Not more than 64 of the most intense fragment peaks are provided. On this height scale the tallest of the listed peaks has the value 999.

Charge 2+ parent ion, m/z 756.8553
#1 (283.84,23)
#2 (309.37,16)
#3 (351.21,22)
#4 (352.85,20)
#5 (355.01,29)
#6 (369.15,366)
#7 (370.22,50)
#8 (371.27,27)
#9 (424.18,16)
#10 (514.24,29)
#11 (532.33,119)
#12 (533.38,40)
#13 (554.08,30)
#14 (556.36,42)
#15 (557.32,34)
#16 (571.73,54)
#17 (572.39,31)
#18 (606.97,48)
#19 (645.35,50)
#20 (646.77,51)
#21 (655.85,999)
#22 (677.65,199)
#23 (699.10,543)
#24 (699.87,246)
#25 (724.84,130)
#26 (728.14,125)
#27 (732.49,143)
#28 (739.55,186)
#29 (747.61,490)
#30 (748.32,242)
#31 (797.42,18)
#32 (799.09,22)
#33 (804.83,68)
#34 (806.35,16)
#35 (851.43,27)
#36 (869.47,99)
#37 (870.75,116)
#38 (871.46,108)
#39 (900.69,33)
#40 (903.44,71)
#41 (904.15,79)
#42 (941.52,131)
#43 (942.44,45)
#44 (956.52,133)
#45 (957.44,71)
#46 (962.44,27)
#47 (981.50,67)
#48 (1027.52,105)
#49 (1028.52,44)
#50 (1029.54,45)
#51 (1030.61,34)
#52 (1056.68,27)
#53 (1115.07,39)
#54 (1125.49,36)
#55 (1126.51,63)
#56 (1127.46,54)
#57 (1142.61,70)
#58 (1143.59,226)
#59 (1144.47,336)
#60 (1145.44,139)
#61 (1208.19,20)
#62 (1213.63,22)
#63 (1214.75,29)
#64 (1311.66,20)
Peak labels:
y3 +PPR 369.15
y4 +Y 532.33
y5 +L 645.35
y6 +S 732.49
y7 +H 869.47
y8 +S 956.52
y9 +A 1027.52
y10 +N(deam) 1142.61
y11 +A 1213.63
y12^2+ +P 655.85
y13^2+ +S 699.10
b10 981.50
b11 +Y 1144.47
y3-18 351.21
y10-17 1125.49
b11-18 1126.51
prec-18^2+ 747.61
y3 iso1 370.22
y4 iso1 533.38
y8 iso1 957.44
y9 iso1 1028.52
b11 iso1 1145.44
Leading candidate: DSPAN(deam)ASHSLYPPR
Reliability: 95%
PTMs: deamidation on N5
Formula: C65H97N19O23
Calculated monoisotopic mass: 1511.7005 Da
Backbone bonds with an ion: 11 of 13
Precursor neutral mass: 1511.696 Da
Order not fixed by the main ion series: P12-R14

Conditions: Sample from Arabidopsis thaliana. The peptides come from proteins digested with trypsin. Instrument = LTQ Orbitrap Velos. Low-resolution MS/MS; allow 0.5 m/z on fragment masses.